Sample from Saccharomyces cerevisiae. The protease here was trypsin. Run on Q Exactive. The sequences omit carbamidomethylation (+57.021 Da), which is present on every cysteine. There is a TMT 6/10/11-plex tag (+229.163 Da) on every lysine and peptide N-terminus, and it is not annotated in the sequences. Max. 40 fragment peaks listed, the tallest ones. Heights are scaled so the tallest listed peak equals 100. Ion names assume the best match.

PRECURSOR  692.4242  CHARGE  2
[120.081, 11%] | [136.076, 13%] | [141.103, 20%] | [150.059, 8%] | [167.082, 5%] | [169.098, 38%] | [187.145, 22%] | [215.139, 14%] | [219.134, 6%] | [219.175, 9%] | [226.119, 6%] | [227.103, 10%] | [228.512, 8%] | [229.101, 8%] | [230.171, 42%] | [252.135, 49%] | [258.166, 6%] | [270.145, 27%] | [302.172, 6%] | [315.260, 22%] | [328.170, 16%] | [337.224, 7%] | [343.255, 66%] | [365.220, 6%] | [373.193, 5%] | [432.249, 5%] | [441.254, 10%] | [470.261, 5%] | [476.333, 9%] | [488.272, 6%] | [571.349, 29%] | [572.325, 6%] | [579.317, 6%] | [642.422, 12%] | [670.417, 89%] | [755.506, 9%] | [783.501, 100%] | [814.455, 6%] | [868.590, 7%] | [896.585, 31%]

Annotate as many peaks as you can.
* 141.103 = PA-CO internal
* 169.098 = PA internal
* 187.145 = TL-CO internal
* 215.139 = TL internal
* 219.134 = y2+
* 229.101 = PM internal
* 230.171 = tag ion
* 252.135 = PAT-H2O internal
* 270.145 = PAT internal
* 302.172 = y3-H2O+
* 315.260 = a1+
* 328.170 = PMV internal
* 343.255 = b1+
* 441.254 = PMVL internal
* 470.261 = y5-H2O+
* 488.272 = y5+
* 571.349 = b3+
* 642.422 = a4+
* 670.417 = b4+
* 755.506 = a5+
* 783.501 = b5+
* 868.590 = a6+
* 896.585 = b6+

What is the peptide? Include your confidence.
1) IPMVLIPATLS	confident, 99%

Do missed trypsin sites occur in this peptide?
Count: 0.

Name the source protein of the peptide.
ATP-dependent 6-phosphofructokinase subunit beta (PFK2, P16862), residues 708 to 718.

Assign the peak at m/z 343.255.
m/z 343.255 is assigned as b1+, that is, the first residue (I), charge 1+.